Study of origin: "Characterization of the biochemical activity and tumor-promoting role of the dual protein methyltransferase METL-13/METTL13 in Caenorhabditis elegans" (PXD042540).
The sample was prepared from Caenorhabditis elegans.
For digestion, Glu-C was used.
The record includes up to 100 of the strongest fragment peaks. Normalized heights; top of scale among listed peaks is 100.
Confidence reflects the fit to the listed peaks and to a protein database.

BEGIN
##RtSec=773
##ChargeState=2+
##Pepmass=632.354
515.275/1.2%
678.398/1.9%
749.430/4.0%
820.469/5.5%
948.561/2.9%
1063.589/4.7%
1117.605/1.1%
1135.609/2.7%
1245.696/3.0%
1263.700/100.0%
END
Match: SLDKAAFDRLK (near certain, 99%)
PTMs: none
Elemental formula: C56H94N16O17
Theoretical neutral mass: 1262.6983 Da
Matched intensity: 95%
Cleavages seen: 6 of 10
Organism: Caenorhabditis elegans
Measured neutral mass: 1262.693 Da
Termini: one end was not made by the enzyme
Peak identities:
b5: 515.28
y5: 678.40
y6: 749.43
y7: 820.47
y8: 948.56
y9: 1063.59
b10: 1117.61
prec: 1263.70